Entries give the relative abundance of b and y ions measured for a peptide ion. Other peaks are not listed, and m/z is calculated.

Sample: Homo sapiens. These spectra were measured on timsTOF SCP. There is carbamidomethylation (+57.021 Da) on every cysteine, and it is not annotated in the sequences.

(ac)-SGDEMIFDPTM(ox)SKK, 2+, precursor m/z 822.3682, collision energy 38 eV
302.10 = 100 "b3"
431.14 = 44 "b4"
562.18 = 41 "b5"
675.27 = 32 "b6"
707.38 = 29 "y6"
822.33 = 5 "b7"
822.40 = 64 "y7"
969.47 = 41 "y8"
1082.56 = 41 "y9"

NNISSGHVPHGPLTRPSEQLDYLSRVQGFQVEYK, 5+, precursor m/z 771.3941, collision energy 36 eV
229.09 = 66 "b2"
310.18 = 100 "y2"
342.18 = 80 "b3"
429.21 = 49 "b4"
439.22 = 40 "y3"
522.25 = 45 "b10(2+)"
538.29 = 41 "y4"
627.34 = 26 "y10(2+)"
710.32 = 55 "b7"
808.93 = 52 "y13(2+)"
809.39 = 31 "b8"
832.93 = 5 "b16(2+)"
998.49 = 14 "y8"
1378.70 = 5 "b25(2+)"

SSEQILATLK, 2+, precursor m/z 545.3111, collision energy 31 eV
260.20 = 34 "y2"
304.11 = 45 "b3"
361.24 = 27 "y3"
432.17 = 36 "b4"
432.28 = 47 "y4"
545.26 = 46 "b5"
545.37 = 66 "y5"
658.34 = 22 "b6"
658.45 = 100 "y6"
729.38 = 44 "b7"
786.51 = 45 "y7"
915.55 = 34 "y8"
1002.58 = 39 "y9"

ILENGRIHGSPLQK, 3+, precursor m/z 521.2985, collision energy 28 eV
147.11 = 6 "y1"
227.18 = 46 "b2"
467.27 = 59 "b8(2+)"
470.26 = 100 "b4"
485.31 = 67 "y4"
539.29 = 85 "b10(2+)"
546.82 = 55 "y10(2+)"
572.34 = 31 "y5"
587.82 = 61 "b11(2+)"
603.84 = 80 "y11(2+)"
629.36 = 44 "y6"
644.36 = 61 "b12(2+)"
668.36 = 94 "y12(2+)"
683.38 = 22 "b6"
708.39 = 77 "b13(2+)"
724.90 = 71 "y13(2+)"
766.42 = 38 "y7"
796.47 = 51 "b7"
879.50 = 52 "y8"
933.53 = 32 "b8"

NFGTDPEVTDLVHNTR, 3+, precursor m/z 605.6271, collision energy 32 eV
264.14 = 81 "y4(2+)"
276.17 = 54 "y2"
390.21 = 59 "y3"
420.19 = 7 "b4"
478.25 = 44 "y8(2+)"
527.27 = 62 "y4"
527.79 = 66 "y9(2+)"
535.21 = 59 "b5"
626.34 = 51 "y5"
640.83 = 70 "y11(2+)"
698.35 = 74 "y12(2+)"
739.42 = 95 "y6"
748.87 = 51 "y13(2+)"
761.31 = 34 "b7"
770.36 = 62 "b14(2+)"
777.38 = 100 "y14(2+)"
854.45 = 66 "y7"
860.38 = 71 "b8"
955.50 = 25 "y8"
1054.56 = 43 "y9"
1280.66 = 22 "y11"

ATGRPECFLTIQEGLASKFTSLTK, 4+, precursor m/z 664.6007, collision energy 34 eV
460.21 = 90 "b8(2+)"
549.32 = 94 "y5"
567.27 = 82 "b10(2+)"
612.31 = 47 "b6"
623.82 = 67 "b11(2+)"
641.36 = 61 "y12(2+)"
687.85 = 61 "b12(2+)"
696.39 = 75 "y6"
705.39 = 100 "y13(2+)"
761.93 = 45 "y14(2+)"
772.34 = 84 "b7"
812.45 = 52 "y15(2+)"
942.53 = 42 "y17(2+)"
982.56 = 16 "y9"
1152.66 = 72 "y11"
1281.70 = 32 "y12"

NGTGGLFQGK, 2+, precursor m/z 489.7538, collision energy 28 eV
273.12 = 100 "b3"
332.19 = 92 "y3"
479.26 = 60 "y4"
592.35 = 45 "y5"
706.39 = 88 "y7"
807.44 = 42 "y8"